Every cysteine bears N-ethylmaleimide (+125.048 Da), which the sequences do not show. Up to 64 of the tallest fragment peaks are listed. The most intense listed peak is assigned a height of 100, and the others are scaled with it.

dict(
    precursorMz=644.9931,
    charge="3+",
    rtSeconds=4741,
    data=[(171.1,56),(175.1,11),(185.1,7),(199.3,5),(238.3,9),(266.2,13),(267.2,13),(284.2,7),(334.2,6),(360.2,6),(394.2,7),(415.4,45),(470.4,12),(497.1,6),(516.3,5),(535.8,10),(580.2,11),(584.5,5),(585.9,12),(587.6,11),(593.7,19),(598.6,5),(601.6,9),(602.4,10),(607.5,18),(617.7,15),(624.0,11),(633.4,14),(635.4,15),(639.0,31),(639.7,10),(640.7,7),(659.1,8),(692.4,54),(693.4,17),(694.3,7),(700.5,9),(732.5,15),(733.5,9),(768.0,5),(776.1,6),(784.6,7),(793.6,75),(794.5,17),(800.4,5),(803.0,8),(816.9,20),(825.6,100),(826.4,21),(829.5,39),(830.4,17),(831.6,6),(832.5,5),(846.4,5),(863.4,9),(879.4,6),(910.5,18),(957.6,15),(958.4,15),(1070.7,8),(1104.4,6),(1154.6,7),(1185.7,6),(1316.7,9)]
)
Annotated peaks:
b3++: 171.1
y1: 175.1
b2: 284.2
y7++: 415.4
y8-H2O++ or b4: 470.4
y9++: 535.8
y10-H2O++: 584.5
y10++ or y15+++: 593.7
y5: 635.4
prec-H2O+++: 639.0
y11++: 659.1
y6: 692.4
y12++: 732.5
y14++: 825.6
y7: 829.5
y7 M+1: 830.4
b7-NH3: 846.4
b7: 863.4
y8: 957.6
y9: 1070.7
b9: 1104.4
y10: 1185.7
y11: 1316.7
Top candidate: [Acetyl]-LKGEM[Oxidation]MDLQHGSLFLR
How sure: fair
Alternative assignments: LK[Acetyl]GEM[Oxidation]MDLQHGSLFLR, speculative
Protein match: L-lactate dehydrogenase A chain (LDHA, P00338) | Location: 58-73 | Precursor neutral mass: 1931.957 Da

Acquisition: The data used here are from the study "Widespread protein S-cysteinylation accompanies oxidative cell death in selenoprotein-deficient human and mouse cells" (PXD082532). The study's record names Homo sapiens and Mus musculus. The study asks whether disrupting selenocysteine metabolism upstream of GPX4 drives oxidative cell death, measuring protein S-cysteinylation. PSTK-knockout human HT-1080 cells and Txnrd1-knockout mouse Pfa1 cells were treated with or without buthionine sulfoximine to deplete glutathione, in the presence of liproxstatin-1, and cysteinylated, NEM-capped and unmodified cysteines were quantified in the same run. Sample conditions: extract: in-gel tryptic digest. Proteolytic enzyme: trypsin. The fragmentation method was HCD, and the measurements were made on Orbitrap Fusion Lumos. Fragment m/z values are accurate only to about 0.5.